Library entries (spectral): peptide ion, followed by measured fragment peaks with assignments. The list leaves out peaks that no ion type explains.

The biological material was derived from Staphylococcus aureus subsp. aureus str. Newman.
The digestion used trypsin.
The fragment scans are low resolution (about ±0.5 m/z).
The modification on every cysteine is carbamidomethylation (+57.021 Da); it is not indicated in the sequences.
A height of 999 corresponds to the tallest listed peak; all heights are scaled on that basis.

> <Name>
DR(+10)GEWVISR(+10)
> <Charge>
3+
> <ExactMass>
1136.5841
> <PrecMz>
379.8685
Product m/z	rel_int	Ion
754.23	31	b6 M+1
753.32	396	b6
654.27	639	b5
484.35	356	y4
468.40	275	b8-H2O^2 or b4
433.74	458	b7^2
385.26	999	y3
368.39	758	b6-H2O^2
327.68	329	b5^2
272.14	412	y2
242.67	238	y4^2
193.03	717	y3^2
185.14	176	y1
167.14	94	y1-H2O
Confidence in the match: 99%

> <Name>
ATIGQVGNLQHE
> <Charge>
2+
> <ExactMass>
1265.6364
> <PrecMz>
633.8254
Product m/z	rel_int	Ion
1094.72	75	y10
981.60	502	y9
964.69	91	b10-H2O
924.55	107	y8
907.57	44	y8-NH3
854.75	99	b9
837.55	73	b9-NH3
796.54	518	y7
778.53	38	y7-H2O
724.55	34	b8-NH3
698.56	20	y6 M+1
697.44	999	y6
624.93	822	precursor-H2O^2
570.38	228	b6
560.32	140	b11^2
552.41	246	b6-H2O
547.82	676	y10^2
539.03	102	y10-H2O^2
526.40	138	y4
491.33	61	y9^2
471.40	66	b5
453.27	122	b5-H2O
413.20	83	y3
396.27	68	y3-NH3
395.22	56	y3-H2O
343.31	25	b4
285.17	80	y2
Confidence in the match: 99%